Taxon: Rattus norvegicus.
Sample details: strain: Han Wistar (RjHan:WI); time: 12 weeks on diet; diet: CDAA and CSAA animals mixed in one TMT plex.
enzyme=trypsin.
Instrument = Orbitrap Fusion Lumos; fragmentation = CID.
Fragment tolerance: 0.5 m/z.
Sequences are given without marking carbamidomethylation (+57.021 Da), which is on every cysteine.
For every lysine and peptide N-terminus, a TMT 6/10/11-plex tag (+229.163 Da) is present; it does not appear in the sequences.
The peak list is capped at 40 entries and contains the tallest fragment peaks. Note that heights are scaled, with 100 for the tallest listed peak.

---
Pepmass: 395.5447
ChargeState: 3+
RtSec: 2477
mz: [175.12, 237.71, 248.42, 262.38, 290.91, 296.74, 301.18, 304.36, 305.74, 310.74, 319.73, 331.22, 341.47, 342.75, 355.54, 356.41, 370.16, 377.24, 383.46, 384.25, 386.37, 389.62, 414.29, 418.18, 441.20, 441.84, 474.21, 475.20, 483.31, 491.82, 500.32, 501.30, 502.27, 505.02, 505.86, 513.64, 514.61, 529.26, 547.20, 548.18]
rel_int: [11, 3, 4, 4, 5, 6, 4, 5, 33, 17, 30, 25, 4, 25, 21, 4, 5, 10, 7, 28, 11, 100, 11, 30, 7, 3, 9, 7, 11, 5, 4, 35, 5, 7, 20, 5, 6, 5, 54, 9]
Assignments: 175.12 is y1 +R, 418.18 is y3 +NE, 547.20 is y4 +E, 342.75 is y5^2 +H, 301.18 is b1 +A, 414.29 is b2 +L, 501.30 is b3 +S, 319.73 is b4^2 +H, 384.25 is b5^2 +E, 441.20 is b6^2 +N, 505.86 is b7^2 +E, 529.26 is y4-H2O, 377.24 is y6-H2O^2, 483.31 is b3-H2O, 310.74 is b4-H2O^2, 386.37 is y6^2 or a2, 389.62 is precursor-H2O^3, 502.27 is b3 isotope, 548.18 is y4 isotope
Peptide: ALSHENER
Conf.: very strong
Modified residues: only the fixed ones
Formula: C46[13C]4H82N15[15N]O17
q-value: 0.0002
Order not fixed by the main ion series: none